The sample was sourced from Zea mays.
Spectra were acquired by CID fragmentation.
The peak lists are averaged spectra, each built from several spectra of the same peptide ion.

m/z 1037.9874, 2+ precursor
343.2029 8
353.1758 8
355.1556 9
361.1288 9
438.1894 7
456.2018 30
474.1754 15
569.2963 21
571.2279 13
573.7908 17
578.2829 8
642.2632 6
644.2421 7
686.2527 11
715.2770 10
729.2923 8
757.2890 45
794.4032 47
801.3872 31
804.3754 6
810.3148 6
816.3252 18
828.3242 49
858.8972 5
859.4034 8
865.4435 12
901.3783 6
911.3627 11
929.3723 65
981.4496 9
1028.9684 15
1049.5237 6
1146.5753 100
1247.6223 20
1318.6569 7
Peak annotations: 343.2029 y3 +PAR | 569.2963 y5 +PE | 794.4032 y7 +PQ | 865.4435 y8 +A | 1049.5237 y10 +PS | 1146.5753 y11 +P | 573.7908 y11^2+ | 1247.6223 y12 +T | 1318.6569 y13 +A | 801.3872 y16^2+ +PDA | 858.8972 y17^2+ +D | 981.4496 y20^2+ +SSA | 474.1754 b5 | 571.2279 b6 +P | 686.2527 b7 +D | 757.2890 b8 +A | 828.3242 b9 +A | 929.3723 b10 +T | 810.3148 b9-18 | 911.3627 b10-18 | 729.2923 a8 | 901.3783 a10 | 1028.9684 precursor-18^2+ | 353.1758 int. PPSA | 355.1556 int. QPE | 361.1288 int. SSAD | 456.2018 int. PDAAT | 578.2829 int. PPSAPQ | 859.4034 y17^2+ iso1
Sequences that fit:
* [Acetyl]-ASSADPDAATPPSAPQPEPAR	99%
Formula: C87H135N25O34; Calculated mass: 2073.9603 Da; Explained intensity: 92%; Backbone bonds with an ion: 13 of 20; Residues the ladder does not order: S2-A4, P12-S13, P15-Q16, P17-E18, P19-R21